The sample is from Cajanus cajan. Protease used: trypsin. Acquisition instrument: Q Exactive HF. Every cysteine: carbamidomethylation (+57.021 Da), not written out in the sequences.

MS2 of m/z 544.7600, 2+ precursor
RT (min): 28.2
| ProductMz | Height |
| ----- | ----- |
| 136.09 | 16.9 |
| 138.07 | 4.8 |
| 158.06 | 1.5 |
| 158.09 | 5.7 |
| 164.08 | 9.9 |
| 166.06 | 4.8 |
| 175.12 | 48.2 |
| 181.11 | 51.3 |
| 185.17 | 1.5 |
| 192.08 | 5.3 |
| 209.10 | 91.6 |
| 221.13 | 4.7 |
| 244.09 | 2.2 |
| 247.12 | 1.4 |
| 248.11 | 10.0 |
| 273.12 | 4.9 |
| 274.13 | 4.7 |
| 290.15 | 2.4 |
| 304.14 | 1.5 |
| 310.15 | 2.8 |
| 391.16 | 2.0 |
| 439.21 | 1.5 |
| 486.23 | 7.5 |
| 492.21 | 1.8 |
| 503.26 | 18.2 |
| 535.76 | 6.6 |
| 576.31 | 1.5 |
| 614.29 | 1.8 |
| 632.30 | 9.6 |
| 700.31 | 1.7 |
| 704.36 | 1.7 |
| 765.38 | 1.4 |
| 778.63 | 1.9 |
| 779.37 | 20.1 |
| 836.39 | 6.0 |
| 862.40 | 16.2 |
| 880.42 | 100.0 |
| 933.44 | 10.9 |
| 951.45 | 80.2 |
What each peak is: {"y1+": 175.12, "y2+": 290.15, "y4+": 503.26, "y5+": 632.30, "y6+": 779.37, "y7+": 880.42, "y8+": 951.45, "b2+": 209.10, "b3+": 310.15, "b6+": 700.31, "y1-NH3+": 158.09, "y2-NH3+": 273.12, "y4-NH3+": 486.23, "y5-H2O+": 614.29, "y7-H2O+": 862.40, "y8-H2O+": 933.44, "b4-H2O+": 439.21, "a2+": 181.11, "precursor-H2O++": 535.76, "int EN": 244.09, "int FEN": 391.16, "int TFEN": 492.21}
Peptide call: HATFENVDR
Estimated confidence: secure, 99%
Also possible: n/a
Modifications: none | Mass error: +0.7 ppm | Intensity explained: 86% | Source protein: Ras-related protein RABA1b (KK1_026774, A0A151S950) | Location: 98-106 | Protein's organism: Cajanus cajan | Order taken from the database: none